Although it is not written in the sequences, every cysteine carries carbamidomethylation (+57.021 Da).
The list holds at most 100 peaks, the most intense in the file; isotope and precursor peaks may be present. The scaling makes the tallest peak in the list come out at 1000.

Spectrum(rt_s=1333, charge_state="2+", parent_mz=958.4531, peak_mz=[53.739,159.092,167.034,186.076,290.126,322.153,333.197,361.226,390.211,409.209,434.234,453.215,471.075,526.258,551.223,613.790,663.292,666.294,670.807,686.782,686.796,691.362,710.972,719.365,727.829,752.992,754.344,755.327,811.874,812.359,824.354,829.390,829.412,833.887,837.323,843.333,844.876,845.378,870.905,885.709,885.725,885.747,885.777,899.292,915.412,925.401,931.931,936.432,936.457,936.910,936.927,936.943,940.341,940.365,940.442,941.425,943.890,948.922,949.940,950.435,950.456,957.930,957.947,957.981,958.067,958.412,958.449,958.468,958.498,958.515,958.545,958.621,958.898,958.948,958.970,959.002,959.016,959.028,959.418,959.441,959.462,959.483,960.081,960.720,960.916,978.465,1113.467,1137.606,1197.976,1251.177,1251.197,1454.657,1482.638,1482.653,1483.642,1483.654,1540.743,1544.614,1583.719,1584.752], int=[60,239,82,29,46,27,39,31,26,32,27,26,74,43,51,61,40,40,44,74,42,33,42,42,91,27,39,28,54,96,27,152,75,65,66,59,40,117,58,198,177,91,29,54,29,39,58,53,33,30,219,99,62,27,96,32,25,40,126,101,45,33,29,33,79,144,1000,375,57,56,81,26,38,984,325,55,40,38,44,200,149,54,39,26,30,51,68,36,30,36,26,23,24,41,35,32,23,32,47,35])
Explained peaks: nothing assigned
Peptide call: unassigned

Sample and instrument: Sample source (organism): Homo sapiens. Sample details: run type: pooled QC; method: iterative MS/MS, 8 µl injection, HSA/immunoglobulin depleted. The enzyme used for digestion was trypsin. Fragmentation method: CID.